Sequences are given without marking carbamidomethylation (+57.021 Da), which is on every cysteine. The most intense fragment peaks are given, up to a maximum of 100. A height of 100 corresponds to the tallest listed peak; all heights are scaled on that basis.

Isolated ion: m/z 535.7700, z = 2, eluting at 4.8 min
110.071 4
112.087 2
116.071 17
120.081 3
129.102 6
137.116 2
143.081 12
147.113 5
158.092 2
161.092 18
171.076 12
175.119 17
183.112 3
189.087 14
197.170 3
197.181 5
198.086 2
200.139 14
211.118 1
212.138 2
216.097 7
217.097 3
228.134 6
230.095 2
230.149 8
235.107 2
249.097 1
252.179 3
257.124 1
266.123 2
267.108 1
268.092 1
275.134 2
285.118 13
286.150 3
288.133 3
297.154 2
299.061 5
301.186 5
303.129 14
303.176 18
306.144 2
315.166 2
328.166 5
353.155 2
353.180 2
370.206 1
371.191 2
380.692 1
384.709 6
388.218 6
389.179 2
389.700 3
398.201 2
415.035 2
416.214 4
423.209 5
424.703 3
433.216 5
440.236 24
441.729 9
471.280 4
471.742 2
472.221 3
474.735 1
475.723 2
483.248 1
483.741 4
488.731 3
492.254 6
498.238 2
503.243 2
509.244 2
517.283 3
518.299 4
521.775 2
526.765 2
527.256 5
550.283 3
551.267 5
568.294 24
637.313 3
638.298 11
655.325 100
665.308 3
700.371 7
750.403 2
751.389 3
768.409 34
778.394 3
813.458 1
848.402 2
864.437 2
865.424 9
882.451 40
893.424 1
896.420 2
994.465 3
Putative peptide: STNLSQHQR
Match probability: 0.99
Modifications: none; Molecular formula: C42H71N17O16; Calculated mass: 1069.5265 Da; Mass error: -1.0 ppm; Explained intensity: 75%; Source protein: Zinc finger protein 391 (ZNF391, Q9UJN7); Protein positions: 205-213; Neutral mass: 1069.525 Da
Annotation: immonium H = 110.071, immonium R-NH3 = 112.087, y1-NH3 = 158.092, a2 = 161.092, b2-H2O = 171.076, y1 = 175.119, b2 = 189.087, int. TN-H2O = 198.086, int. NL-CO = 200.139, int. TN = 216.097, int. NL = 228.134, int. QH = 266.123, a3 = 275.134, b3-H2O = 285.118, y2-NH3 = 286.150, int. NLS-H2O = 297.154, b3 = 303.129, y2 = 303.176, int. NLS = 315.166, y5^2 = 328.166, int. SQH = 353.155, y6^2 = 384.709, a4 = 388.218, b4-H2O = 398.201, b4 = 416.214, y3-NH3 = 423.209, y7-NH3^2 = 433.216, y3 = 440.236, y7^2 = 441.729, y8-H2O^2 = 483.248, y8-NH3^2 = 483.741, y8^2 = 492.254, b5 = 503.243, prec-H2O^2 = 526.765, prec-NH3^2 = 527.256, y4-H2O = 550.283, y4-NH3 = 551.267, y4 = 568.294, y5-H2O = 637.313, y5-NH3 = 638.298, y5 = 655.325, y6-H2O = 750.403, y6-NH3 = 751.389, y6 = 768.409, y7-H2O = 864.437, y7-NH3 = 865.424, y7 = 882.451, b8 = 896.420

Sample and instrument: Species sampled: Homo sapiens. Conditions of this sample: strain: HEK293; material: cells; extract: total proteome; method: SILAC labelling; fraction: 01. Protease used: trypsin. The experiment used HCD for fragmentation.